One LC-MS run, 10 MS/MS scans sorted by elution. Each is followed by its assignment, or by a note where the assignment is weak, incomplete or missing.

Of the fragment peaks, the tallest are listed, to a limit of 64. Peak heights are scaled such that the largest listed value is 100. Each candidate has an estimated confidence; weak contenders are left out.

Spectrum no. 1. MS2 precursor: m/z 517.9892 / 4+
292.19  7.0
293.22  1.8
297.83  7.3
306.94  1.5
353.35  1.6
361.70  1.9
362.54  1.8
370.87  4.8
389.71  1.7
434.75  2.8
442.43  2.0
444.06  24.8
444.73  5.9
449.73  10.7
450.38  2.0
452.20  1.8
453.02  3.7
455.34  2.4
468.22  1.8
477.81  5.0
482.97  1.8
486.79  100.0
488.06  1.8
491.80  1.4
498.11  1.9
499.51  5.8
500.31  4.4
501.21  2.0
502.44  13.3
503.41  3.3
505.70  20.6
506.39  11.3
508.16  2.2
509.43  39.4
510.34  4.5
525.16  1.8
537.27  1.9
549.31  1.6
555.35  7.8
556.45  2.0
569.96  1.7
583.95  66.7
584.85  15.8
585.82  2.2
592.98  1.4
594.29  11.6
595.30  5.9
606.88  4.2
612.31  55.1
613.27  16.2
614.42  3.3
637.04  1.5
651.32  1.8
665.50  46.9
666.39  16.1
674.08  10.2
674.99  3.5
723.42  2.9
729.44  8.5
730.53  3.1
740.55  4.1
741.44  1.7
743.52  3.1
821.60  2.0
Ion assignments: {"y(5)": 555.35, "y(6)": 612.31, "y(7)": 740.55, "b(9)^2+": 502.44, "b(10)^2+": 583.95, "b(11)^2+": 665.50, "b(12)^2+": 729.44, "b(12)^3+": 486.79, "b(13)^3+": 505.70, "y(6)-18": 594.29, "y(5) isotope": 556.45, "y(6) isotope": 613.27, "y(7) isotope": 741.44}
Hits:
1. (cam)-C(cam)HAGHLNGVYYQGGTYSK, weak
2. C(cam)HAGH(cam)LNGVYYQGGTYSK, very weak
3. C(cam)H(cam)AGHLNGVYYQGGTYSK, very weak
These differ only in where the modification sits.

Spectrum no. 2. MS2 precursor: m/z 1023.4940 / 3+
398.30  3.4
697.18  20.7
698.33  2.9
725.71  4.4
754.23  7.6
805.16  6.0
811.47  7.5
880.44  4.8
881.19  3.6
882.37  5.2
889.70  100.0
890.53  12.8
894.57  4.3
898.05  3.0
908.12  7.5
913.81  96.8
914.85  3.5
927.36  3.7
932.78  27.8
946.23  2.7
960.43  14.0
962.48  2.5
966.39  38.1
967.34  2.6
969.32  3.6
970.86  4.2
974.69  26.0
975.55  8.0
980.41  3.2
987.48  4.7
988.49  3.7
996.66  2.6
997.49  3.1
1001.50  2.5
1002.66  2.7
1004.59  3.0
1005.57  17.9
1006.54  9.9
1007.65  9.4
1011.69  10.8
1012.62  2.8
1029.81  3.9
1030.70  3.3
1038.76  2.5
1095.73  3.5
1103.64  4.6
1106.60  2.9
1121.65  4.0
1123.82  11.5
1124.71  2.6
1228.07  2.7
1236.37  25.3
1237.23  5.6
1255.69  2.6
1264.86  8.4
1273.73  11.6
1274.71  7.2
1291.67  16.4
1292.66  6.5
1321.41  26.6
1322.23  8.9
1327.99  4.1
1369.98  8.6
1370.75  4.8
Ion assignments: {"y(4)": 398.30, "y(9)": 882.37, "y(10)": 996.66, "y(19)^2+": 889.70, "y(20)^2+": 946.23, "y(21)^2+": 974.69, "y(22)^2+": 1038.76, "y(24)^2+": 1123.82, "y(26)^2+": 1236.37, "y(27)^2+": 1264.86, "y(28)^2+": 1321.41, "y(29)^2+": 1369.98, "y(29)^3+": 913.81, "y(30)^3+": 932.78, "y(31)^3+": 966.39, "b(12)": 1121.65, "b(14)": 1291.67, "b(14)-18": 1273.73, "y(7) or y(14)^2+": 697.18, "b(14)-18 isotope": 1274.71, "b(14) isotope": 1292.66}
Hits:
1. GDTGPP(ox)GPQGLQGLP(ox)GTGGPP(ox)GENGKP(ox)GEPGPK, very weak
2. GDTGPP(ox)GPQGLQGLP(ox)GTGGPP(ox)GENGKPGEP(ox)GPK, very weak
3. GDTGPP(ox)GPQGLQGLP(ox)GTGGPPGENGKP(ox)GEP(ox)GPK, very weak
These differ only in where the modification sits.

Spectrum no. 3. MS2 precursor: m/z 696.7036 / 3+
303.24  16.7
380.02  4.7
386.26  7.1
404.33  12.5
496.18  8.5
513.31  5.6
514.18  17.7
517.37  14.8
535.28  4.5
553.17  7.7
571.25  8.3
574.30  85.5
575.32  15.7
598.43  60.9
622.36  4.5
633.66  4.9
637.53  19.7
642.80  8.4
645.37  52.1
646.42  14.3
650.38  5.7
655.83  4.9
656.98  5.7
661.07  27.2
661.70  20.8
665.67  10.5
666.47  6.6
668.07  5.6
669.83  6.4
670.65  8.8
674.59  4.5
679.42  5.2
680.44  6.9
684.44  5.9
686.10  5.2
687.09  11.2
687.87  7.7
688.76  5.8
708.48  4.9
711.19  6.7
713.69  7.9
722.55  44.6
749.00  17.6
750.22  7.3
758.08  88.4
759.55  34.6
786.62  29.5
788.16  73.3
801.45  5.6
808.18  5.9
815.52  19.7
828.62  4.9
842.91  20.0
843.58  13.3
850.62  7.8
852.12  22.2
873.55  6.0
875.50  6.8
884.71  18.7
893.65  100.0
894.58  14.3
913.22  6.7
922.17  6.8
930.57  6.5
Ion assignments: {"y(3)": 303.24, "y(4)": 404.33, "y(5)": 517.37, "y(6)": 574.30, "y(7)": 645.37, "y(9)": 815.52, "y(13)^2+": 598.43, "y(16)^2+": 711.19, "y(17)^2+": 759.55, "y(18)^2+": 788.16, "y(19)^2+": 852.12, "b(6)": 514.18, "b(7)": 571.25, "b(15)^2+": 637.53, "b(17)^2+": 722.55, "b(18)^2+": 758.08, "b(19)^2+": 786.62, "b(22)^2+": 922.17, "b(6)-18": 496.18, "b(8)-18": 650.38, "b(11)-18": 875.50, "b(18)-18^2+": 749.00, "b(21)-18^2+": 884.71, "b(20)^2+ or y(19)-18^2+": 842.91, "b(21)^2+ or b(11)": 893.65, "y(6) isotope": 575.32, "y(7) isotope": 646.42}
Hits:
1. GSP(ox)GAQGPPGAP(ox)GPLGIAGITGAR, moderate

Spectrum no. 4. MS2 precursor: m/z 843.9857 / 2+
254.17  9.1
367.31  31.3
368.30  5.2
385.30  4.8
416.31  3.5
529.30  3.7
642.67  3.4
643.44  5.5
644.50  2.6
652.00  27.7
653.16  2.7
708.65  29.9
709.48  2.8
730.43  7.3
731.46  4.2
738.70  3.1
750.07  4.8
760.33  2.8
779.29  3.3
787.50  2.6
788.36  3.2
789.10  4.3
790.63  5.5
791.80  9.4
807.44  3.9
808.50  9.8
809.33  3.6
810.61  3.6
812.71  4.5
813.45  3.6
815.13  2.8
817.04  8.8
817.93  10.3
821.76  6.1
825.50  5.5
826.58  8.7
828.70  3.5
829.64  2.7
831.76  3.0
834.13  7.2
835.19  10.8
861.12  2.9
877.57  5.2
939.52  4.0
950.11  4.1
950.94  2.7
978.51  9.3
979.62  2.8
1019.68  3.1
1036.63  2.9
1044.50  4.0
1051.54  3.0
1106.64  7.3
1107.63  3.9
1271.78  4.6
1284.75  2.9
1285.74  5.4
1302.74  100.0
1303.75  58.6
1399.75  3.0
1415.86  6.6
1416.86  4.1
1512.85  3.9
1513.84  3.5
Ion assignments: {"y(3)": 416.31, "y(4)": 529.30, "y(5)": 643.44, "y(6)": 730.43, "y(7)": 877.57, "y(8)": 978.51, "y(9)": 1106.64, "y(11)": 1302.74, "y(11)^2+": 652.00, "y(12)": 1415.86, "y(12)^2+": 708.65, "b(3)": 385.30, "b(6)": 709.48, "b(7)": 810.61, "b(9)": 1044.50, "b(11)": 1271.78, "b(12)": 1399.75, "b(13)": 1512.85, "y(11)-18": 1284.75, "y(11)-17": 1285.74, "b(2)-18": 254.17, "b(3)-18": 367.31, "b(8)-18": 939.52, "p-18^2+": 835.19, "y(5) isotope": 644.50, "y(6) isotope": 731.46, "y(8) isotope": 979.62, "y(9) isotope": 1107.63, "y(11) isotope": 1303.75, "y(12) isotope": 1416.86, "b(13) isotope": 1513.84}
Hits:
1. (cam)-ITIPVQTFSNLQIR, moderate

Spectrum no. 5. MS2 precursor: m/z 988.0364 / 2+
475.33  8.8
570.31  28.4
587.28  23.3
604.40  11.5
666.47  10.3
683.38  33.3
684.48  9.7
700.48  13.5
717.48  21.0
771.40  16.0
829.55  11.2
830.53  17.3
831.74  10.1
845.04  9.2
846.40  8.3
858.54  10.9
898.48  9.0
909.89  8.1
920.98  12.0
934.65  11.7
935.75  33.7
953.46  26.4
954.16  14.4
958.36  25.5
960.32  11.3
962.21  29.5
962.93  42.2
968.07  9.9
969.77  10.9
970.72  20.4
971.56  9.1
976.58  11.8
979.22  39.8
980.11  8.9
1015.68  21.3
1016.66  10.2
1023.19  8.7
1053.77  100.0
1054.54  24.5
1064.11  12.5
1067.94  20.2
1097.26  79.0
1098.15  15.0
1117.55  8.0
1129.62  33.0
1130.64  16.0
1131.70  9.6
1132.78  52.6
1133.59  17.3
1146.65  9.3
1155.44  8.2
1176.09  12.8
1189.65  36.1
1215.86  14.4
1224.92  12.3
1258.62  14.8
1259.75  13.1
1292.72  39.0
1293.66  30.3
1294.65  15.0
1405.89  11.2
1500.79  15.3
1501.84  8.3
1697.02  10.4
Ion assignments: {"y(5)": 475.33, "y(6)": 604.40, "y(7)": 717.48, "y(8)": 830.53, "y(10)": 1015.68, "y(11)": 1129.62, "y(12)": 1292.72, "y(13)": 1405.89, "b(5)": 570.31, "b(6)": 683.38, "b(7)": 846.40, "b(11)": 1258.62, "b(13)": 1500.79, "y(6)-17": 587.28, "y(7)-17": 700.48, "a(10)": 1117.55, "p-18^2+": 979.22, "b(6) isotope": 684.48, "y(10) isotope": 1016.66, "y(11) isotope": 1130.64, "b(11) isotope": 1259.75, "y(12) isotope": 1293.66, "b(13) isotope": 1501.84}
Hits:
1. (cam)-VGLNELYNGQILETIGGK, weak
2. VGLNE(cam)LYNGQILETIGGK, very weak
These differ only in where the modification sits.

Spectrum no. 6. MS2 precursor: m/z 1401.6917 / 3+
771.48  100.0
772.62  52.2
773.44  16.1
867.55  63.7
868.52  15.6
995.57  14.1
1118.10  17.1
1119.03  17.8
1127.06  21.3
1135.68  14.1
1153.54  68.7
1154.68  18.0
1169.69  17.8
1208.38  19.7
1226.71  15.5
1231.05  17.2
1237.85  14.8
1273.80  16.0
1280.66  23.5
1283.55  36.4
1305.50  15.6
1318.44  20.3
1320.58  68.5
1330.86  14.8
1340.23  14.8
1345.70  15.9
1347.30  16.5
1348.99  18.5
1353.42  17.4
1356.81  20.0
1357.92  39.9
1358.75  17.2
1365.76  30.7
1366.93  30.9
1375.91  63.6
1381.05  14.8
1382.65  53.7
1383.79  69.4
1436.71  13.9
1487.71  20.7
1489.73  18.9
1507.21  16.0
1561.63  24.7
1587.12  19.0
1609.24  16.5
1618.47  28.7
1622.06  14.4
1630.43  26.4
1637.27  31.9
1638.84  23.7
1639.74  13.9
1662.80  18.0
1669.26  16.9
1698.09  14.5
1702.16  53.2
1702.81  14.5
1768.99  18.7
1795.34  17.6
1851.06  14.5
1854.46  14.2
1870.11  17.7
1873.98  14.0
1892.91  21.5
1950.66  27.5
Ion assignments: {"y(8)": 867.55, "y(9)": 995.57, "y(11)": 1153.54, "y(13)": 1365.76, "y(24)^2+": 1283.55, "y(28)^2+": 1489.73, "y(33)^2+": 1702.16, "y(36)^2+": 1870.11, "b(12)": 1226.71, "b(14)": 1436.71, "b(16)": 1638.84, "b(18)": 1851.06, "b(32)^2+": 1669.26, "b(38)^2+": 1950.66, "y(11)-18": 1135.68, "b(25)-18^2+": 1280.66, "b(37)-18^2+": 1892.91, "y(30)^2+ or b(30)^2+": 1561.63, "y(8) isotope": 868.52, "y(11) isotope": 1154.68, "y(13) isotope": 1366.93, "b(16) isotope": 1639.74}
Hits:
1. YTLSYTAGPQGSPLSDPDVQITGNN(deam)IM(ox)LVASQPALQGPER, very weak
2. YTLSYTAGPQGSPLSDPDVQITGN(deam)NIM(ox)LVASQPALQGPER, very weak
3. YTLSYTAGPQGSPLSDPDVQ(deam)ITGNNIM(ox)LVASQPALQGPER, very weak
4. YTLSYTAGPQGSPLSDPDVQITGNNIM(ox)LVASQPALQGPER with an M+1 precursor, very weak

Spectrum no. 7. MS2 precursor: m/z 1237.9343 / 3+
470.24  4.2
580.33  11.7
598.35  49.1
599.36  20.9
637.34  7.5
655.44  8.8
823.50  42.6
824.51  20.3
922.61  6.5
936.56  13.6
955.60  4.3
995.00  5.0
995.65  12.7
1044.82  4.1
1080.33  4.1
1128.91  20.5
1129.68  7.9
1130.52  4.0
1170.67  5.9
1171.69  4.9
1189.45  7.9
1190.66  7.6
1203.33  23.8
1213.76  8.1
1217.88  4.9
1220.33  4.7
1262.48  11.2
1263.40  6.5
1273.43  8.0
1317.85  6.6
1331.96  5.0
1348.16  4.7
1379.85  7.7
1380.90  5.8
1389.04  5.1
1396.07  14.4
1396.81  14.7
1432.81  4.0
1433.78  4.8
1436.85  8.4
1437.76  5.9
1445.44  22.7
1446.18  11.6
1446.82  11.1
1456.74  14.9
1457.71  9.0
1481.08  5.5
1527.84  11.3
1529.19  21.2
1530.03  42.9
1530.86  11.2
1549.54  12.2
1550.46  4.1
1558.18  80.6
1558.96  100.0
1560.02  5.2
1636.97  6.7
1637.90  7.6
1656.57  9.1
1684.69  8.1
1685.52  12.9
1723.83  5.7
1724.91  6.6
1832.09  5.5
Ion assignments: nothing assigned
Hits: no confident match

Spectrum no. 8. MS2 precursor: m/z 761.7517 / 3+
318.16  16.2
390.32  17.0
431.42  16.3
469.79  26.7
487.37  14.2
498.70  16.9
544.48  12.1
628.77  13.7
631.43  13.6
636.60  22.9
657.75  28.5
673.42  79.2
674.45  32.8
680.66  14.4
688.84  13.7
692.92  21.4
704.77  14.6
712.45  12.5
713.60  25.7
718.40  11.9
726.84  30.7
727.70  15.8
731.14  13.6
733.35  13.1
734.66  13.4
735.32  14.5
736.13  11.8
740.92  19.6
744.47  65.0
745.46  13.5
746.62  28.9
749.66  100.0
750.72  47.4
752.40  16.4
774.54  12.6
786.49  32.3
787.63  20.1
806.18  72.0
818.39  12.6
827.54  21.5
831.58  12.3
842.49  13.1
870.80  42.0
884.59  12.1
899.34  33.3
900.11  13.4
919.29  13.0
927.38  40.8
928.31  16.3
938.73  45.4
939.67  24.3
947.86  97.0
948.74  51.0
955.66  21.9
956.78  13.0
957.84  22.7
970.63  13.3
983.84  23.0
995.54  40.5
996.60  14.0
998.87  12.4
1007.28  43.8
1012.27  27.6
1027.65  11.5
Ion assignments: nothing assigned
Hits: none found

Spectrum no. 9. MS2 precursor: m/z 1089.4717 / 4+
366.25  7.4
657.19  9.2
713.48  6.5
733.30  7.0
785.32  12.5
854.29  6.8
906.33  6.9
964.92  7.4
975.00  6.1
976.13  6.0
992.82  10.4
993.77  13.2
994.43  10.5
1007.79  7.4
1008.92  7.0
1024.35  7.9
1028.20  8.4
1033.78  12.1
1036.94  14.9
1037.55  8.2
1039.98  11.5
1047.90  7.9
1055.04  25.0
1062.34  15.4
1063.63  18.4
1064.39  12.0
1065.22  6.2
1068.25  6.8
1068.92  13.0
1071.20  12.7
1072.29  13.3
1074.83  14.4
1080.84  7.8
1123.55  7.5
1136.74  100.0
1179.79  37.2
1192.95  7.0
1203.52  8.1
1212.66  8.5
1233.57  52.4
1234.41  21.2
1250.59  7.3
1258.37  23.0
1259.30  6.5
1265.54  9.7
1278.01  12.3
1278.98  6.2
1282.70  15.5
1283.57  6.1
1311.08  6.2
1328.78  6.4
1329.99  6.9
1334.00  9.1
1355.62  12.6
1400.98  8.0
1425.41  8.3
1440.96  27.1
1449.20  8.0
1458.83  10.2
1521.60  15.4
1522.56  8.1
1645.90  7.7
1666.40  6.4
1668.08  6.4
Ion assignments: nothing assigned
Hits: no reliable match

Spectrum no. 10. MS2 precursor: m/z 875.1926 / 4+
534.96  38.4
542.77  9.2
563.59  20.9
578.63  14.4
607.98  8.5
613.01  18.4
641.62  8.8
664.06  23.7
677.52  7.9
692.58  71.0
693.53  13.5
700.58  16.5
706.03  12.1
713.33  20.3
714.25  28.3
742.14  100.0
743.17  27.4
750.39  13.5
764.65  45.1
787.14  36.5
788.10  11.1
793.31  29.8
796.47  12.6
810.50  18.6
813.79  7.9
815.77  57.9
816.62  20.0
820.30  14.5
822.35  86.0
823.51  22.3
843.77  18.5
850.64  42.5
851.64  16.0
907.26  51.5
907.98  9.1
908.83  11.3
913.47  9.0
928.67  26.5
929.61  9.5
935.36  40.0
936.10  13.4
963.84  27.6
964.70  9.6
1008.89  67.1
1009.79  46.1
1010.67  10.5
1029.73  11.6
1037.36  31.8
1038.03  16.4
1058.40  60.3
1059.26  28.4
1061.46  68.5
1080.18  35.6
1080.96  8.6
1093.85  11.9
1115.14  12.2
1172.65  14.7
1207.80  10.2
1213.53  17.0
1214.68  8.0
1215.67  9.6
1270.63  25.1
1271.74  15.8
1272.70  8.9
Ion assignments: nothing assigned
Hits: no peptide assigned

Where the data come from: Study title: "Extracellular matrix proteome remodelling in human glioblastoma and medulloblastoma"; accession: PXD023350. Source species: Homo sapiens. The study compares the extracellular matrix proteome of decellularized medulloblastoma and glioblastoma tumor samples with each other and with decellularized normal brain tissue from the matching sites. Label-free proteomics identified differentially abundant matrix proteins, which were then validated on tissue arrays and public expression datasets. Recorded for this sample: material: brain tissue; extract: decellularized extracellular matrix. Protease: trypsin. MS/MS on LTQ Orbitrap Velos, fragmentation by CID. MS2 resolution: low (0.5 m/z tolerance).